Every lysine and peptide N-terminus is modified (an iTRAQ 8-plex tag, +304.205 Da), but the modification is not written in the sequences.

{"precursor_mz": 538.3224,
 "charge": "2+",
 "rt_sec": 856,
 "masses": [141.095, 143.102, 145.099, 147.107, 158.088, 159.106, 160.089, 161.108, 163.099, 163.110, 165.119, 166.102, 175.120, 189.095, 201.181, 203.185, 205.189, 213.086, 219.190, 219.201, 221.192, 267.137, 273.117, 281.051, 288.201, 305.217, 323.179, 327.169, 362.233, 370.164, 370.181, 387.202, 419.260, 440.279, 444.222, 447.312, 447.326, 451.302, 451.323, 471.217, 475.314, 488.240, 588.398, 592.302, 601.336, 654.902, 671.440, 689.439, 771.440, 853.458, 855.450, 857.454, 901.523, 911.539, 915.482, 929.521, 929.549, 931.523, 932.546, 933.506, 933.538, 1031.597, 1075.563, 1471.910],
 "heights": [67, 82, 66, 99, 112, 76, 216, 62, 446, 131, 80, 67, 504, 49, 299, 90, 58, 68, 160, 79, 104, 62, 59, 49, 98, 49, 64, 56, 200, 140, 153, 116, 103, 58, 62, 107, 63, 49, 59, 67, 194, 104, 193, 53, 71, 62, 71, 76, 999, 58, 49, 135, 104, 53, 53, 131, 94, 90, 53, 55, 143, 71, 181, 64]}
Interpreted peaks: 158.088 is y1-NH3+; 175.120 is y1+; 273.117 is y2-NH3+; 362.233 is b1+; 370.164 is y3-NH3+; 387.202 is y3+; 447.326 is a2+; 471.217 is y4-NH3+; 475.314 is b2+; 488.240 is y4+; 588.398 is b3+; 601.336 is y5+; 671.440 is b4-H2O+; 689.439 is b4+; 901.523 is b6+
Rank 1: GLITPDR
Estimated probability: 0.99
Could also be: none in contention
Modifications: only the fixed ones | Theoretical neutral mass: 1074.6340 Da | Share of listed intensity explained: 27% | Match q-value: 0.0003 | Species: Thermococcus eurythermalis | Measured neutral mass: 1074.630 Da | Residues whose order the peaks leave open: P5-D6

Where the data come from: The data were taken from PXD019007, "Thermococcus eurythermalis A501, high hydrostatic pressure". The material is from Thermococcus eurythermalis. Cells lysed in urea/thiourea/CHAPS, reduced, alkylated, acetone precipitated, trypsin digested, 8-plex iTRAQ labelled, pooled, SCX fractionated into 20 fractions; nano-LC C18 35 min gradient, TripleTOF 5600 IDA. Conditions of this sample: strain: A501; material: cells; medium: Thermococcales rich medium; genome: CP008887-CP008888. The enzyme used for digestion was trypsin. The instrument used was TripleTOF 5600.